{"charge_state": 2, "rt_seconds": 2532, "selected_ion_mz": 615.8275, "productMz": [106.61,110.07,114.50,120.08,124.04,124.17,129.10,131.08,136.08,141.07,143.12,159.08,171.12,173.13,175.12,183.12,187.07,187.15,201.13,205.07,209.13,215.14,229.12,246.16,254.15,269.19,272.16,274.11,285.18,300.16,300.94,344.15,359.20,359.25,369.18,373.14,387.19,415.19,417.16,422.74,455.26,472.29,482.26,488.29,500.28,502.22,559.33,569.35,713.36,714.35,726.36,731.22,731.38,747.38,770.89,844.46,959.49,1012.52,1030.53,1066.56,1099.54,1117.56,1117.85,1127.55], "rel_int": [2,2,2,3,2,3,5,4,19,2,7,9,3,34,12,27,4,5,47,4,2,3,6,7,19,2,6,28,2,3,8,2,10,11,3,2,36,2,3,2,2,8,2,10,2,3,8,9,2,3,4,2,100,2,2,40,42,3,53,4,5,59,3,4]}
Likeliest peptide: ISADIDGAELAR (confidence 0.50); or ISADIDGAEIAR (confidence 0.50)
I/L variants: identical fragment masses.
Fragment annotation (first sequence):
SA-CO internal 131.08
SA-H2O internal 141.07
SA internal 159.08
a2 173.13
y1 175.12
b2-H2O 183.12
AD internal 187.07
b2 201.13
DI internal 229.12
y2 246.16
b3-H2O 254.15
b3 272.16
SAD internal 274.11
ADI internal 300.16
DID internal 344.15
a4 359.20
y3 359.25
b4-H2O 369.18
DGAE internal 373.14
b4 387.19
ADID internal 415.19
y8²⁺ 422.74
a5 472.29
b5-H2O 482.26
y4 488.29
b5 500.28
y5 559.33
y7-H2O 713.36
y7-NH3 714.35
y7 731.38
y8 844.46
y9 959.49
y10-H2O 1012.52
y10 1030.53
y11-H2O 1099.54
y11 1117.56

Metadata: Recorded for this sample: material: bacterial cells; medium: meat simulation medium; time: exponential growth phase. Digestion protease: trypsin. Measured on Q Exactive HF-X (HCD).